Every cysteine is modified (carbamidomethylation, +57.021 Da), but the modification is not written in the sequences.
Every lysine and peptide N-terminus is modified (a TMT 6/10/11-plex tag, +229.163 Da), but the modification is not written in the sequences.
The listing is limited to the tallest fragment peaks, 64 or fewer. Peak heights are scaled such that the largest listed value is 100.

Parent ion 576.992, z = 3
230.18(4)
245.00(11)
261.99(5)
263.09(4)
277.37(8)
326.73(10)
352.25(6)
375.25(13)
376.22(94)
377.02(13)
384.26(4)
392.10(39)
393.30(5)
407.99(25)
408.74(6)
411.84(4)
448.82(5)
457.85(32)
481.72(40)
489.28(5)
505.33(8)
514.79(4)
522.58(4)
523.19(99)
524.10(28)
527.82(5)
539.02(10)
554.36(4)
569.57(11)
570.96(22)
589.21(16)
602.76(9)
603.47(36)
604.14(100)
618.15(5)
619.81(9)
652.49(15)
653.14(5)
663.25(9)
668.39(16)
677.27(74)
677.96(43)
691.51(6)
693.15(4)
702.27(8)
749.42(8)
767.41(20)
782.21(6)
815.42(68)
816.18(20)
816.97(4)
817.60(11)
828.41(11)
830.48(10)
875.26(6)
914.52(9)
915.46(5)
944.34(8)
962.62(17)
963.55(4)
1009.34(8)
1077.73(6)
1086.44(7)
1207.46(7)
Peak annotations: 604.14 -> b8++ | 523.19 -> y2 | 376.22 -> y1 | 677.27 -> b9++ | 815.42 -> b5 | 481.72 -> b6++ | 457.85 -> y5++ | 524.10 -> y2 iso1 | 767.41 -> y4 | 962.62 -> b6 | 668.39 -> b9-H2O++ | 589.21 -> b3 | 652.49 -> y3 | 326.73 -> y3++ | 914.52 -> y5 | 702.27 -> b4 | 505.33 -> y2-H2O or y6-H2O++ | 749.42 -> y4-H2O | 1077.73 -> b7 | 915.46 -> y5 iso1 | 448.82 -> y5-H2O++ | 693.15 -> y9++ | 963.55 -> b6 iso1 | 384.26 -> y4++
Sequence: DPFLLFDEFK - almost certain
Modifications: only the fixed ones
Molecular formula: C79[13C]8H127N13[15N]2O21
Calculated monoisotopic mass: 1727.9540 Da
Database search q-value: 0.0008
Protein match: Pirin (PIR, O00625)
Precursor neutral mass: 1727.954 Da
Specificity: one end was not made by the enzyme

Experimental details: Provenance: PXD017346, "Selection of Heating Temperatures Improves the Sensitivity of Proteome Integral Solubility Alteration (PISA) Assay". This one is from Homo sapiens. Lysates reduced (TCEP), alkylated (iodoacetamide), SP3 on-bead Lys-C/trypsin digestion, TMT labelling, pooling, high-pH reversed-phase fractionation into 24 fractions; LC-MS/MS with FAIMS on Orbitrap Fusion. Conditions of this sample: material: cell line lysate. Protease: trypsin. The peptide ions were fragmented by CID; the mass spectrometer was Orbitrap Fusion. The fragment scans are low resolution (about ±0.5 m/z).